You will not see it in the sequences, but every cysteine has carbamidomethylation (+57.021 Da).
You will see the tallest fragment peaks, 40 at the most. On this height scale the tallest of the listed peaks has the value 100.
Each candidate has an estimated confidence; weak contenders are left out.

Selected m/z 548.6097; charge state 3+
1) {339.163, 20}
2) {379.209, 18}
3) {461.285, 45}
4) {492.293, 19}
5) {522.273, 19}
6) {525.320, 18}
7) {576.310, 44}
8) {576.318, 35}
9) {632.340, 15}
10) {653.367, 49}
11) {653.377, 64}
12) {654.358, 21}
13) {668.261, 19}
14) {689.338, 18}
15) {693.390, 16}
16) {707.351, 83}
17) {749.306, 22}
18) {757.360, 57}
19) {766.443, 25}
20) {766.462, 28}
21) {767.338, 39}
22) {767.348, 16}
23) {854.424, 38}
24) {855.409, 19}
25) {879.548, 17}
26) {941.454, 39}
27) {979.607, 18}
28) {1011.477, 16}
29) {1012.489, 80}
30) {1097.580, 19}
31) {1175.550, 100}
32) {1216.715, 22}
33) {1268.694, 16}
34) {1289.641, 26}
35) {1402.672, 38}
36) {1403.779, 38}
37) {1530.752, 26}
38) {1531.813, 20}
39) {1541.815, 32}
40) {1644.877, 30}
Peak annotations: 339.163 b3-NH3, 461.285 y4, 576.310 y5, 632.340 b5, 689.338 y6-H2O, 707.351 y6, 757.360 y13-NH3++, 854.424 y7, 941.454 y8, 1012.489 y9, 1175.550 y10, 1402.672 y12, 1530.752 y13
Leading candidate: IQNLYASFMDTGKR
Posterior probability: 0.99
Monoisotopic mass: 1642.8137 Da
Matched intensity: 47%
Backbone bonds with an ion: 9 of 13
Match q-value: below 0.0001
Measured neutral mass: 1642.807 Da
Stretches of unproven order: N3-L4, T11-R14

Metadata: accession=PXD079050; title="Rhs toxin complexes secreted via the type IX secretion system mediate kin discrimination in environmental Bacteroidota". organism=Chryseobacterium nematophagum. Sample conditions: material: culture supernatant (secreted proteins); genotype: wild type; time: overnight culture; extract: TCA precipitation. Proteolytic enzyme: trypsin. Spectra from timsTOF HT.